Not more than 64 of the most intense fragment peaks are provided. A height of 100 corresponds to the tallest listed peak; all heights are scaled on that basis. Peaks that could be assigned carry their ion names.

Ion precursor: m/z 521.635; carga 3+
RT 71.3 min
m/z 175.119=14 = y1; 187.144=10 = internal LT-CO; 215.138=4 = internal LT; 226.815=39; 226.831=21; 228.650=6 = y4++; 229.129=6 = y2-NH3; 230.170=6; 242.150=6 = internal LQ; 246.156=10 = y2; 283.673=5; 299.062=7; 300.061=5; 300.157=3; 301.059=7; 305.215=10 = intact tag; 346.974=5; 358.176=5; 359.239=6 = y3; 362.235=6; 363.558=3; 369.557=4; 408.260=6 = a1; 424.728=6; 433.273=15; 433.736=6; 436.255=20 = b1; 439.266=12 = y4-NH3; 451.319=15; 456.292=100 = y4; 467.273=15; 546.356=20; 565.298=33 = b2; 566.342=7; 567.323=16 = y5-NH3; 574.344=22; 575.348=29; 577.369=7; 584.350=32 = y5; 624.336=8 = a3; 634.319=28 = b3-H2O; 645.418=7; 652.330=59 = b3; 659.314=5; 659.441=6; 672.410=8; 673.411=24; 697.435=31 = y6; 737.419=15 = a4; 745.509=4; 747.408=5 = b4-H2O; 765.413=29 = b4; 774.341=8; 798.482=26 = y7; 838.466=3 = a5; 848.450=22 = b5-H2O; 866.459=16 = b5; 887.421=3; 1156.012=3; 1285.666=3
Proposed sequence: (+304.21)-MESLTLQPIAR [very high]
Molecular formula: C62[13C]7H120N16[15N]2O20S
Theoretical neutral mass: 1561.8823 Da
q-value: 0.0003
Measured neutral mass: 1561.883 Da
Stretches of unproven order: none

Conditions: Proteins were digested with trypsin. Data were collected on Orbitrap Fusion Lumos.